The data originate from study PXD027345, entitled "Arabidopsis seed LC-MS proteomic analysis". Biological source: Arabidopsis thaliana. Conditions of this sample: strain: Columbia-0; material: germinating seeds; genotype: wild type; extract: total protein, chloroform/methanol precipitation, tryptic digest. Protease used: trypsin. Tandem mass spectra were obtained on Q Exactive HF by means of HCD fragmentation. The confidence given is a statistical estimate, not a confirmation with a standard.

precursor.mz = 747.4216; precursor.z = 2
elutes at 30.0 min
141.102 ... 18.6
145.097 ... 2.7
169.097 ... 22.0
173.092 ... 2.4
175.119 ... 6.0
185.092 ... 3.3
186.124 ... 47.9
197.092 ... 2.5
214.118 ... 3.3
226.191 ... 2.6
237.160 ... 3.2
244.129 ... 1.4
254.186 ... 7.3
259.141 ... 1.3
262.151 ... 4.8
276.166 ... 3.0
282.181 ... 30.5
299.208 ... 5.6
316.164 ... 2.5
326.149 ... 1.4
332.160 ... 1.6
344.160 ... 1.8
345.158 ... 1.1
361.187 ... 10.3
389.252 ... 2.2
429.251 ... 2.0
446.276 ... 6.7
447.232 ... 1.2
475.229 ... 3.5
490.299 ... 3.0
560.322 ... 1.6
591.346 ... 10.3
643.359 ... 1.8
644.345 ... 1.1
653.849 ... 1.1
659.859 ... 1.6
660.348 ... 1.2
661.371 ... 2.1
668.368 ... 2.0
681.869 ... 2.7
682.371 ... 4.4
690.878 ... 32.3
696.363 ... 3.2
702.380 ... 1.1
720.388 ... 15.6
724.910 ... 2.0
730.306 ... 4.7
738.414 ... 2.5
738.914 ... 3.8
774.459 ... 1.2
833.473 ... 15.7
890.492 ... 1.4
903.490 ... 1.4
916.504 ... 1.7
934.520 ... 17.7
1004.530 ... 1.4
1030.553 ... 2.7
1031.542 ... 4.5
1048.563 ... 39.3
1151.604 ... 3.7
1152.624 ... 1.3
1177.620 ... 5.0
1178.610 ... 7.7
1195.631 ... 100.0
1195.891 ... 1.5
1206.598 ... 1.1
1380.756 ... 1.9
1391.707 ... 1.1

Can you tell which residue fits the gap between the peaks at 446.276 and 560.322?
Gap: 114.046 | Match: asparagine (N) | Residue mass: 114.043

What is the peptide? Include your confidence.
#1 IK[Carbamidomethyl]FNTLETTLTR (confidence 90%)

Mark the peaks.
175.119 → y1
259.141 → y2-NH3
276.166 → y2
282.181 → b2-NH3
299.208 → b2
389.252 → y3
429.251 → b3-NH3
446.276 → b3
447.232 → internal K[Carbamidomethyl]FN
490.299 → y4
560.322 → b4
591.346 → y5
643.359 → b5-H2O
644.345 → b5-NH3
661.371 → b5
681.869 → y11-H2O(2+)
682.371 → y11-NH3(2+)
690.878 → y11(2+)
702.380 → y6-H2O
720.388 → y6
738.414 → parent-H2O(2+)
738.914 → parent-H2O(2+)+i
833.473 → y7
903.490 → b7
916.504 → y8-H2O
934.520 → y8
1030.553 → y9-H2O
1031.542 → y9-NH3
1048.563 → y9
1177.620 → y10-H2O
1178.610 → y10-NH3
1195.631 → y10
1380.756 → y11

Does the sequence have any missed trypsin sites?
No site was missed.